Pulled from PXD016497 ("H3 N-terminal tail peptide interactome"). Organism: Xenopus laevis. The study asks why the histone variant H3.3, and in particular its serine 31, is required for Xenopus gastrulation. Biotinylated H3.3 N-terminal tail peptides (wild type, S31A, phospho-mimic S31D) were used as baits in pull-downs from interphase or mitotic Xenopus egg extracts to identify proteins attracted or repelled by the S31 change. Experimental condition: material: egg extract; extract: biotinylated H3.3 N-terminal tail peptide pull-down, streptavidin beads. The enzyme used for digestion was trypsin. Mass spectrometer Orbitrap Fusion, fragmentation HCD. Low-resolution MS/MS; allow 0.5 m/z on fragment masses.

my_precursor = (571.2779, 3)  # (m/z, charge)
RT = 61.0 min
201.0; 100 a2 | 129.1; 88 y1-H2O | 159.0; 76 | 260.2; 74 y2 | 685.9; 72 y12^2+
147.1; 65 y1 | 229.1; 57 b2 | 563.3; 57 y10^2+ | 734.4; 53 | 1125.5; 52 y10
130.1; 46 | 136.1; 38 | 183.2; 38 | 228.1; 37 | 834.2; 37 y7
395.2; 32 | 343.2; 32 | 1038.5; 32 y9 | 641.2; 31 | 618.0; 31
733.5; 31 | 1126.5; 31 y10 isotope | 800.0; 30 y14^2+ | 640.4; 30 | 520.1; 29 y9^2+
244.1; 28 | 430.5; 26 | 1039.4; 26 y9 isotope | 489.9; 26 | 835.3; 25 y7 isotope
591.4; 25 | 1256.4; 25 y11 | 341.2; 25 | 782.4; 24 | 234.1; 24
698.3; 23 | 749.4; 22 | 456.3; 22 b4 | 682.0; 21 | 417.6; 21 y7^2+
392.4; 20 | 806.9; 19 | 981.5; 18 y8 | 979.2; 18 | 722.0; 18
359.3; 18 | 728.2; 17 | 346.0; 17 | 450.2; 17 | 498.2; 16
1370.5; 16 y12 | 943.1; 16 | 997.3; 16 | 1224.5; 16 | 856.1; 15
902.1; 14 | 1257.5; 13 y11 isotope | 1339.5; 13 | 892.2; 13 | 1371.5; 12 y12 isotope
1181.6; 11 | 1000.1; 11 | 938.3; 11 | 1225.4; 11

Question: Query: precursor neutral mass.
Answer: From (m/z − 1.00728) × 3 we get 1710.812 Da.

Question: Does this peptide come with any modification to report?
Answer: No.

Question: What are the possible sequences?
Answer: IDINMSGFSEKDDLK
Estimated confidence: very strong, 99%

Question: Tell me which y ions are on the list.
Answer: y1, y2, y7, y8, y9, y10, y11, y12 and y14.

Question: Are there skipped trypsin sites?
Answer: Cleavage was missed after K11, for a total of 1.